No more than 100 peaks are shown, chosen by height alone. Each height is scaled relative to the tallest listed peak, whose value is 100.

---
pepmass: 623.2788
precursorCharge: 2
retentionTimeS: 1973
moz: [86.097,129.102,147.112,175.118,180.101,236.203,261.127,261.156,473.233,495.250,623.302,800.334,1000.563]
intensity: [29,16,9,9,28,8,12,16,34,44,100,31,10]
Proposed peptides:
- LM(+15.99)ANPDDPDNK, probability 0.90
Modified residues: oxidation on M2
Calculated monoisotopic mass: 1244.5343 Da
Error: +7.0 ppm
Share of listed intensity explained: 42%
Backbone bonds with an ion: 5 of 10
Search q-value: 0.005
Source protein: DNA damage-inducible protein 1 (DDI1, P40087)
Position in protein: 161-171
Organism: Saccharomyces cerevisiae
Peaks accounted for: 86.097 Imm-L/I, 129.102 y1-H2O, 147.112 y1, 261.127 b2, 261.156 y2, 473.233 y4, 800.334 y7

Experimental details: The sample material stems from Saccharomyces cerevisiae. Sample conditions: material: whole cell lysate, affinity pulldown eluate; medium: YPD; time: mid-exponential phase. Proteins were digested with trypsin. Tandem mass spectra were obtained on Q Exactive.